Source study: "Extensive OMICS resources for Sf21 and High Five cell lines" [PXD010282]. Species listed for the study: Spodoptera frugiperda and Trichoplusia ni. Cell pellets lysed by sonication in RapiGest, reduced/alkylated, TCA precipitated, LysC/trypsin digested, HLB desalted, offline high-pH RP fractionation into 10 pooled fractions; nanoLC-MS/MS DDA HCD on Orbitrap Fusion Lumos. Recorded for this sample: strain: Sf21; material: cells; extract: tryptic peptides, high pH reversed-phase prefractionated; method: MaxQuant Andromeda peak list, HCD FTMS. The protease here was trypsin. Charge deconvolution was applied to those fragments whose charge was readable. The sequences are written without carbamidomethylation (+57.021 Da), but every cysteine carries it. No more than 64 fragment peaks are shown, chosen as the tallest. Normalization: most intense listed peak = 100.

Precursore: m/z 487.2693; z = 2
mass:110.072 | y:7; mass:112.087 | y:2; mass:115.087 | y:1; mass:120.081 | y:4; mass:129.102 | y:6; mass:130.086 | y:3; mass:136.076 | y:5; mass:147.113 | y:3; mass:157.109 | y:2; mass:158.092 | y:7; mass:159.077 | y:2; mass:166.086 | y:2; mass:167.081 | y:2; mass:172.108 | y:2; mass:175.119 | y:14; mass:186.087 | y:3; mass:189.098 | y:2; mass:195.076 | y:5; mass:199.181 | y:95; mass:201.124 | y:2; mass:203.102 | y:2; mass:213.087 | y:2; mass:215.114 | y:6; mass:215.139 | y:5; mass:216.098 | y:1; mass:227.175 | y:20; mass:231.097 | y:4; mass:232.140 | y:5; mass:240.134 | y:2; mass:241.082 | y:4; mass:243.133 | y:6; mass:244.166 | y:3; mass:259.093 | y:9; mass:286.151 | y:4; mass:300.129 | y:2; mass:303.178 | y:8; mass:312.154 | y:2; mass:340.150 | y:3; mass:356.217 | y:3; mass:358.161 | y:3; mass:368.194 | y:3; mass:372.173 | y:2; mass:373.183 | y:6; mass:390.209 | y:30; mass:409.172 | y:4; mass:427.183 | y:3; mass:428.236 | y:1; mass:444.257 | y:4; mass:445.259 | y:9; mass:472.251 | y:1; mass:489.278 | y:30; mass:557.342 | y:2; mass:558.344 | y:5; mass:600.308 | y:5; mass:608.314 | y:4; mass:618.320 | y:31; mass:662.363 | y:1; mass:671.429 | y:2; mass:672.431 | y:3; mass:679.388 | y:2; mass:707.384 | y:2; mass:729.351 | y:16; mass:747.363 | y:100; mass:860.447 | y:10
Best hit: LIEEVSAGR - 99%
Modified residues: none
Chemical formula: C41H72N12O15
Precursor mass error: +0.0 ppm
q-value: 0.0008
Order taken from the database: none
Ions assigned:
m/z 112.087: imm R-NH3
m/z 157.109: y1-H2O
m/z 158.092: y1-NH3
m/z 159.077: int SA
m/z 175.119: y1
m/z 199.181: a2
m/z 215.114: y2-NH3
m/z 215.139: int IE-CO
m/z 216.098: int SAG
m/z 227.175: b2
m/z 231.097: int EE-CO
m/z 232.140: y2
m/z 241.082: int EE-H2O
m/z 243.133: int IE
m/z 259.093: int EE
m/z 286.151: y3-NH3
m/z 303.178: y3
m/z 340.150: int EEV-H2O
m/z 356.217: b3
m/z 358.161: int EEV
m/z 373.183: y4-NH3
m/z 390.209: y4
m/z 472.251: y5-NH3
m/z 489.278: y5
m/z 600.308: y6-H2O
m/z 618.320: y6
m/z 729.351: y7-H2O
m/z 747.363: y7
m/z 860.447: y8